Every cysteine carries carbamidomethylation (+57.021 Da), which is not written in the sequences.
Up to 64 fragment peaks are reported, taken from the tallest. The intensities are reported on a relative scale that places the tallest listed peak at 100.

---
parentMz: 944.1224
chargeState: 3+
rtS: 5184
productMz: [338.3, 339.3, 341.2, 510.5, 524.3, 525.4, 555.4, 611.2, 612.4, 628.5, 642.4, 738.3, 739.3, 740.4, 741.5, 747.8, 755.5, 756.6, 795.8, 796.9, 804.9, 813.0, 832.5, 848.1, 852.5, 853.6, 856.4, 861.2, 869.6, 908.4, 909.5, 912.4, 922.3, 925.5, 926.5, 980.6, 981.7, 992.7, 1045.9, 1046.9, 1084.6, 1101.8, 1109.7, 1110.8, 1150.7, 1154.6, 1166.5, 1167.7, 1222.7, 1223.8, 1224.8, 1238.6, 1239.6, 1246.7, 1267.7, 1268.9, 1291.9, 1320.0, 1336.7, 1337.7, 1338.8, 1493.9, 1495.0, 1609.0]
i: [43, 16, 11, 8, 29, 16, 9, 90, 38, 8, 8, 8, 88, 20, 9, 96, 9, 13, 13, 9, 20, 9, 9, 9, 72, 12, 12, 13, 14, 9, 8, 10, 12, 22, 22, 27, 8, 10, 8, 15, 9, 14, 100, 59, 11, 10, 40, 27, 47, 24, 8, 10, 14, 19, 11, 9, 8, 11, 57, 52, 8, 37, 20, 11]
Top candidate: GAFNFDKETVINPETGEQIQSWYR picked at isotope +1 0.80; GAFNFDKETVIN(+0.98)PETGEQIQSWYR 0.05
Deamidation and a 13C precursor both add about 1 Da.
Species: Mus musculus | Neutral mass: 2829.345 Da (M+1 peak)
What each peak is (best match): {"y2": 338.3, "y3": 524.3, "b10++ or y8++": 555.4, "y4": 611.2, "y4 isotope": 612.4, "y12-H2O++": 738.3, "y5": 739.3, "y5 isotope": 740.4, "y12++": 747.8, "b15++": 832.5, "y6": 852.5, "y6 isotope": 853.6, "y14++ or b16++": 861.2, "b17++": 925.5, "y7": 980.6, "y7 isotope": 981.7, "b19++": 1045.9, "y8 or b10": 1109.7, "y9": 1166.5, "y9 isotope": 1167.7, "b11": 1222.7, "b11 isotope": 1223.8, "b22++": 1246.7, "y10": 1267.7, "y10 isotope": 1268.9, "b12": 1336.7, "b12 isotope": 1337.7, "y12": 1493.9, "y12 isotope": 1495.0}

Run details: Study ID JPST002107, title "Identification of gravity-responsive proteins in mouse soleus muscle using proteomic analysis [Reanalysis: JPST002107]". Species of origin: Mus musculus. The digest was prepared with trypsin. The spectra come from LTQ Orbitrap Elite, and fragmentation was by CID. Fragment m/z values are accurate only to about 0.5.